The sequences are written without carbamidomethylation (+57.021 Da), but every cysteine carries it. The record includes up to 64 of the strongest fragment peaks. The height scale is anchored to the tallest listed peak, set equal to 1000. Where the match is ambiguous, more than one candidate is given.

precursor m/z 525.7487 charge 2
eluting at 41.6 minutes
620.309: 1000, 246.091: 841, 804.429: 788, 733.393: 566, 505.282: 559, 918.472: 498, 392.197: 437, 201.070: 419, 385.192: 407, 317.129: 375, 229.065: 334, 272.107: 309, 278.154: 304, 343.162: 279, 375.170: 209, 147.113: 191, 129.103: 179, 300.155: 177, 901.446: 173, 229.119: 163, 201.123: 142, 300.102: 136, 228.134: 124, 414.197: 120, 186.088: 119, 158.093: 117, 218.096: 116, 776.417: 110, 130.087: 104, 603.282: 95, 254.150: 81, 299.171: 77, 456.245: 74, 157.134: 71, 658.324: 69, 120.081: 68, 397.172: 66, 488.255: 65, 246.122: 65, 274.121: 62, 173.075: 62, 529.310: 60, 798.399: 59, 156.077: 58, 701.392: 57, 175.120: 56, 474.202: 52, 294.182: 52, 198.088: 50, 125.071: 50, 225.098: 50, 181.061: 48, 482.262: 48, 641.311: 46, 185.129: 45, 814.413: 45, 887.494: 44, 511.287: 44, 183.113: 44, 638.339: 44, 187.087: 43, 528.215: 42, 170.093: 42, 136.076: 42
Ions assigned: y1 (147.113) | y2 (278.154) | y3 (392.197) | y4 (505.282) | y5 (620.309) | y6 (733.393) | y7 (804.429) | y8 (918.472) | b2 (246.091) | b3 (317.129) | b6 (658.324) | y1-H2O (129.103) | y1-NH3 (130.087) | y3-NH3 (375.170) | y4-NH3 (488.255) | y5-NH3 (603.282) | y8-NH3 (901.446) | b2-NH3 (229.065) | b3-NH3 (300.102) | b5-NH3 (528.215) | a2 (218.096) | int AL-CO (157.134) | int NA-CO (158.093) | int AL (185.129) | int NA (186.088) | int LD-CO (201.123) | int LN (228.134) | int LD (229.119) | int NAL (299.171) | int ALD (300.155) | int DLN (343.162) | int NALD (414.197) | int LDLN (456.245) | int DLNM (474.202)
Top hit: MNALDLNMK at M+1
P(correct): 0.90
PTMs: none | Share of listed intensity explained: 77% | Protein match: Heme oxygenase 2 (HMOX2, P30519) | Location: 206-214 | Species: Homo sapiens

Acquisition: Sample origin: Homo sapiens. Proteins were cut into peptides with trypsin. Fragmented by HCD.